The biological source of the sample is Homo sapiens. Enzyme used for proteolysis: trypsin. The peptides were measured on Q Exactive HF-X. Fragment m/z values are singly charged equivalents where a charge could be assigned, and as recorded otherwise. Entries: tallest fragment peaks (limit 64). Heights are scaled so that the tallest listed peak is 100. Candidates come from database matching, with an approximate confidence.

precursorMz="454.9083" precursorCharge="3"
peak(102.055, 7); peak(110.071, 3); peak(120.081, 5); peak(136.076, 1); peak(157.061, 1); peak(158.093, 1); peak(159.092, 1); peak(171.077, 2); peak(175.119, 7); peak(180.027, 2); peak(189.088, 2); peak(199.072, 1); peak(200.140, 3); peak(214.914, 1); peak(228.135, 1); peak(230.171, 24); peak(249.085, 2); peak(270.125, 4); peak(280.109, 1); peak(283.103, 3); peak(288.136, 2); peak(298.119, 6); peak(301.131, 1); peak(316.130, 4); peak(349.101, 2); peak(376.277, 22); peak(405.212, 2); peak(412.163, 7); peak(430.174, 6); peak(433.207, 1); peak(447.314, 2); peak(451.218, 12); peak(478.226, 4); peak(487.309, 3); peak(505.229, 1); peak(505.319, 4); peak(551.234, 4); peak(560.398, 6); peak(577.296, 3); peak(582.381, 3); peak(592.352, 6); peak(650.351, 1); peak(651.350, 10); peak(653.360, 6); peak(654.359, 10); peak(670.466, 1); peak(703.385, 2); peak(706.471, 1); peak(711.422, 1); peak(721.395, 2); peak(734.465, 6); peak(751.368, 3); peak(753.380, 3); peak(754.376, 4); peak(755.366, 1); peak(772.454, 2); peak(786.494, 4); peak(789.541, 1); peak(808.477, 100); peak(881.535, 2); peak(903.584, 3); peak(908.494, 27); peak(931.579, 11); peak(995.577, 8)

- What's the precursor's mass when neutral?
  1361.703 Da, where the mass equals 3 times (m/z − 1.00728).

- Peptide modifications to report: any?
  Reportable modification: yes; a TMT 6/10/11-plex tag on K9.

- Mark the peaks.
  376.28 is y_1 +K[TMT6plex]; 505.32 is y_2 +E; 592.35 is y_3 +S; 721.40 is y_4 +E; 316.13 is b_2 +EW; 430.17 is b_3 +N; 487.31 is y_2-H2O; 703.39 is y_4-H2O; 298.12 is b_2-H2O; 412.16 is b_3-H2O; 102.06 is a_1; 288.14 is a_2; 159.09 is immonium W; 230.17 is cleaved tag

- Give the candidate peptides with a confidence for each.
  EWNIVESEK[TMT6plex]
P(correct): 99%